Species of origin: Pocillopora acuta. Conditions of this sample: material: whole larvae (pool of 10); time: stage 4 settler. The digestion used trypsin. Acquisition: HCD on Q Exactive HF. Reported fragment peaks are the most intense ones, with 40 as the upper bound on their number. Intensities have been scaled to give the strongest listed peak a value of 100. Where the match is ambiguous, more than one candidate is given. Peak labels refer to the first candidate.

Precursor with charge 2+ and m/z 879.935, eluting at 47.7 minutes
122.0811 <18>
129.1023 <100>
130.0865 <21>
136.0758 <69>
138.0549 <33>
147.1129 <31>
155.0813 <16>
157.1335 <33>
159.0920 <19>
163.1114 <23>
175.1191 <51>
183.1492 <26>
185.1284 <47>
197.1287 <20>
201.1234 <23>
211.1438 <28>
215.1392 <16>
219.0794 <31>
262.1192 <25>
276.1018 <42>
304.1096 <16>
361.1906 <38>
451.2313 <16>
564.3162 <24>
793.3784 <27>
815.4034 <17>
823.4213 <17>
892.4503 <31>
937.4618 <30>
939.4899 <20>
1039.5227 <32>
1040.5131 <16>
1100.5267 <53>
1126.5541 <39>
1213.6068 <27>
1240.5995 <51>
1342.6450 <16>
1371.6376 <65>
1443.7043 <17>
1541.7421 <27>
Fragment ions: [(147.1129, "y1+"), (823.4213, "y7+"), (937.4618, "y8+"), (1100.5267, "y9+"), (1213.6068, "y10+"), (1342.6450, "y11+"), (1443.7043, "y12+"), (185.1284, "b2+"), (129.1023, "y1-H2O+"), (130.0865, "y1-NH3+"), (201.1234, "y2-NH3+"), (157.1335, "a2+"), (136.0758, "immonium Y")]
Best candidate: ALMTEIYNFEESLAK
Match confidence: 0.99
Runners-up: none
PTMs: none
Formula: C79H123N17O26S
Cleavages seen: 8 of 14
Precursor neutral mass: 1757.855 Da
Order not fixed by the main ion series: A1-L2, F9-A14